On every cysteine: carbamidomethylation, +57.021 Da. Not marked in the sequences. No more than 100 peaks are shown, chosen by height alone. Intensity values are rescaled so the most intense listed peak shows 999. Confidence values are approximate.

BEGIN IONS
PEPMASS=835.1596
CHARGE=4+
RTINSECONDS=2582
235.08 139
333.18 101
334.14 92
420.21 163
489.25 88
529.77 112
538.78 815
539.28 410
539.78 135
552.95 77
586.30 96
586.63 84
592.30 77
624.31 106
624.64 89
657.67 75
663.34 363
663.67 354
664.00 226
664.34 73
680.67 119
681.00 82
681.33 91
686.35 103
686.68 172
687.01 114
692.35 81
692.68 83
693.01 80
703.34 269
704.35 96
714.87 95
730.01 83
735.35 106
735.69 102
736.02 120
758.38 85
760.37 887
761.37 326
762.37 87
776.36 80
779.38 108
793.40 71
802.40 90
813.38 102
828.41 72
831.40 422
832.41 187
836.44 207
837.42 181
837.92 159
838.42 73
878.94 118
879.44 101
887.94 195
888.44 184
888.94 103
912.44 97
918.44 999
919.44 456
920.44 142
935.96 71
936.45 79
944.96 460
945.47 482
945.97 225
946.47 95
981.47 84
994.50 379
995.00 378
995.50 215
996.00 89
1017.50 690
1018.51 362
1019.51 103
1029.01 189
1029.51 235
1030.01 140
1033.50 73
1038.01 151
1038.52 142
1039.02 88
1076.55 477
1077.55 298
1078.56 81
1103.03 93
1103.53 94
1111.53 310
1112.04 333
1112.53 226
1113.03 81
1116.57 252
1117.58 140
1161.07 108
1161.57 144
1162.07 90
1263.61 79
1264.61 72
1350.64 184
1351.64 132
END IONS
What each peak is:
333.18 y3 +GEK
420.21 y4 +S
703.34 y6 +PW
760.37 y7 +G
831.40 y8 +A
918.44 y9 +S
1017.50 y10 +V
1116.57 y11 +V
1263.61 y12 +M[+15.9949]
1350.64 y13 +S
779.38 b6
489.25 b8 2+ +PT
1076.55 b9 +V
538.78 b9 2+
714.87 b13 2+
758.38 b14 2+ +S
837.42 b16 2+ +SA
887.94 b17 2+ +T
592.30 b17 3+
944.96 b18 2+ +N
994.50 b19 2+ +V
663.34 b19 3+
1038.01 b20 2+ +S
692.35 b20 3+
1111.53 b21 2+ +M[+15.9949]
1161.07 b22 2+ +V
529.77 b9-H2O 2+
828.41 b16-H2O 2+
878.94 b17-H2O 2+
935.96 b18-H2O 2+
1029.01 b20-H2O 2+
1103.03 b21-NH3 2+
235.08 int(SM[+15.9949])
334.14 int(VSM[+15.9949])
539.28 b9 2+ iso1
539.78 b9 2+ iso2
663.67 b19 3+ iso1
664.00 b19 3+ iso2
664.34 b19 3+ iso3
692.68 b20 3+ iso1
693.01 b20 3+ iso2
704.35 y6 iso1
761.37 y7 iso1
762.37 y7 iso2
832.41 y8 iso1
837.92 b16 2+ iso1
838.42 b16 2+ iso2
879.44 b17-H2O 2+ iso1
888.44 b17 2+ iso1
888.94 b17 2+ iso2
919.44 y9 iso1
920.44 y9 iso2
936.45 b18-H2O 2+ iso1
945.47 b18 2+ iso1
945.97 b18 2+ iso2
946.47 b18 2+ iso3
995.00 b19 2+ iso1
995.50 b19 2+ iso2
996.00 b19 2+ iso3
1018.51 y10 iso1
1019.51 y10 iso2
1029.51 b20-H2O 2+ iso1
1030.01 b20-H2O 2+ iso2
1038.52 b20 2+ iso1
1039.02 b20 2+ iso2
1077.55 b9 iso1
1078.56 b9 iso2
1103.53 b21-NH3 2+ iso1
1112.04 b21 2+ iso1
1112.53 b21 2+ iso2
1113.03 b21 2+ iso3
1117.58 y11 iso1
1161.57 b22 2+ iso1
1162.07 b22 2+ iso2
1264.61 y12 iso1
1351.64 y13 iso1
Likeliest peptide: HQELRDPTVPGPTSSATNVSM[+15.9949]VVSAGPWSGEK 99%
Mods: oxidation on M21; Precursor error: +1.4 ppm; Intensity explained: 87%; Backbone bonds with an ion: 18 of 31; From protein: NBPF family member NBPF3 (NBPF3, Q9H094); Position in protein: 37-68; Organism: Homo sapiens; Order not fixed by the main ion series: H1-D6, P7-T8, P10-T13, S15-A16, P27-W28, G30-K32

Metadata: Species: Homo sapiens. The proteins underwent trypsin digestion. How were the ions fragmented? By HCD.